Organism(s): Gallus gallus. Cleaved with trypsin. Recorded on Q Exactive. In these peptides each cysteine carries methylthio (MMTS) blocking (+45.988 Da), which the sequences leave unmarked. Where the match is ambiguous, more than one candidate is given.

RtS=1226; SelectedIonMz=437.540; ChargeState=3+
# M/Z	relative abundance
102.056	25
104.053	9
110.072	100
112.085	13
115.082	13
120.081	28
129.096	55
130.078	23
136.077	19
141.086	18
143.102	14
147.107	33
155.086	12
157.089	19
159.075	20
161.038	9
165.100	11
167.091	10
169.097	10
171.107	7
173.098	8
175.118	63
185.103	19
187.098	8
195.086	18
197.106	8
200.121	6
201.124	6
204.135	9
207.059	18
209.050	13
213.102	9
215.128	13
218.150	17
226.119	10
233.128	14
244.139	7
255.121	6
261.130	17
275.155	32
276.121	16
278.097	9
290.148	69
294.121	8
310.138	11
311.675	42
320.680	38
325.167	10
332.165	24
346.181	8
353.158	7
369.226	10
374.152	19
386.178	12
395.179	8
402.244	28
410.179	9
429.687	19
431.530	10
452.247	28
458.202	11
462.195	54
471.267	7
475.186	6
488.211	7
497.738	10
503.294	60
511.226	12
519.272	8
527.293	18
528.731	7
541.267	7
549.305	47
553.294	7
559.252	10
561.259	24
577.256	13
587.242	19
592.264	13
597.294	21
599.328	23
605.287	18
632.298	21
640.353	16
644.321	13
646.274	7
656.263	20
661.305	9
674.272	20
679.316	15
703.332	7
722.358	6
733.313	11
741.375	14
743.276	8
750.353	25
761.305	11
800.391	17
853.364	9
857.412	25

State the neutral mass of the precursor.
That works out to 1309.598 Da: (m/z − 1.00728) × 3.

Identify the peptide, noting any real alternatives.
* TGASHGPAAVGDDR, high, 99%

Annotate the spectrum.
- immonium H, 110.072
- immonium R-NH3, 112.085
- b2+, 159.075
- y1+, 175.118
- int GPA, 226.119
- y2+, 290.148
- int GASH, 353.158
- y4+, 462.195
- y10++, 497.738
- b6+, 511.226
- y5+, 561.259
- y13++, 605.287
- y6+, 632.298
- b8-H2O+, 661.305
- b8+, 679.316
- y7+, 703.332
- a9+, 722.358
- b9+, 750.353
- y8+, 800.391
- y9+, 857.412